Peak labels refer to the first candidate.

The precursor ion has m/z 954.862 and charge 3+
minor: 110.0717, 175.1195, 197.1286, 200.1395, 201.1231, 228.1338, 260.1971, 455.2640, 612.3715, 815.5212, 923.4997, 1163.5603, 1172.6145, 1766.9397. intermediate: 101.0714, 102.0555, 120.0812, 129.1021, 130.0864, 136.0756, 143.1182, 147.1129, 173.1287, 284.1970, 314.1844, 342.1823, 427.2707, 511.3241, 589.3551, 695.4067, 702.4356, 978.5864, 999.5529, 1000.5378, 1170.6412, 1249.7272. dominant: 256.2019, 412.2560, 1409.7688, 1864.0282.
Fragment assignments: y1 +K = 147.1129, y2 +L = 260.1971, y5 +SEL = 589.3551, y6 +L = 702.4356, y7 +L = 815.5212, y8 +Y = 978.5864, y12 = 1409.7688, y16 = 1864.0282, b2 +[Carbamidomethyl]-LL = 284.1970, b3 +Q = 412.2560, b4 +V = 511.3241, b5 +T = 612.3715, b9 = 999.5529, y1-H2O = 129.1021, y1-NH3 = 130.0864, b6-H2O = 695.4067, a1 = 143.1182, a2 = 256.2019, internal VT-CO = 173.1287, internal QV-CO = 200.1395, internal VT = 201.1231, internal QV = 228.1338, internal PPF = 342.1823, internal PPFI = 455.2640, Imm-Q = 101.0714, Imm-E = 102.0555, Imm-F = 120.0812, Imm-Y = 136.0756
Candidate: [Carbamidomethyl]-LLQVTTGQTPPFIC[Carbamidomethyl]GTLYLLSELLK
P(correct): 0.70
Precursor neutral mass: 2861.564 Da

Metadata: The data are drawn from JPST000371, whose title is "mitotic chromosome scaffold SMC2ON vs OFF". Sample: Gallus gallus. The sample: material: mitotic chromosome scaffold; silac mix: SMC2 on versus SMC2 off. The digesting enzyme was trypsin. Instrument = LTQ Orbitrap Velos.